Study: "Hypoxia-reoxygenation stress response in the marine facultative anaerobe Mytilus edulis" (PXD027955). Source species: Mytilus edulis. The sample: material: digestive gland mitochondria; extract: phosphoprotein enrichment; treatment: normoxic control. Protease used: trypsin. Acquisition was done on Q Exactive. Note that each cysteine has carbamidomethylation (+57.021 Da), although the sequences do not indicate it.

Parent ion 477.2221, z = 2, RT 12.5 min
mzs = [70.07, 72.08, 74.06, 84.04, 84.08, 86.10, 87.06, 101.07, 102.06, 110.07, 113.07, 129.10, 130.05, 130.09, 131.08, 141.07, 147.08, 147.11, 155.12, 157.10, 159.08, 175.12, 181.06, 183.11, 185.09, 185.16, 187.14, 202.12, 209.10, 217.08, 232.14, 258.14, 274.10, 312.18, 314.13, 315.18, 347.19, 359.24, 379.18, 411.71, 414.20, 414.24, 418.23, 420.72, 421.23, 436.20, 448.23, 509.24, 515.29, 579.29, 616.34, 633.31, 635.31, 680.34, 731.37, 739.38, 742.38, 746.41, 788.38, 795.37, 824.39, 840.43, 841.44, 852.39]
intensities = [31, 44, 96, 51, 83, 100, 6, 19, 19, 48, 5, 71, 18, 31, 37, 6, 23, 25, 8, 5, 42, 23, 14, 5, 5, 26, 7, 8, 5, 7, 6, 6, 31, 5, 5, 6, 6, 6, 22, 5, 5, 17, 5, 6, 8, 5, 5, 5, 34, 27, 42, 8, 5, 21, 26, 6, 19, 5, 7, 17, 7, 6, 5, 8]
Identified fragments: 74.06: a1, 72.08: Imm-V, 159.08: b2, 616.34: y6-CH4SO, 131.08: a2, 515.29: y5-CH4SO, 274.10: b3, 579.29: y5, 731.37: y7-CH4SO, 175.12: y1, 379.18: y3, 680.34: y6, 414.24: y4-CH4SO, 795.37: y7, 852.39: y8, 141.07: b2-H2O, 315.18: y3-CH4SO, 232.14: y2
Sequence: TGDTTVM[Oxidation]GR
Estimated confidence: 99%
Elemental formula: C36H64N12O16S; Theoretical neutral mass: 952.4284 Da; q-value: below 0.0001; Precursor neutral mass: 952.430 Da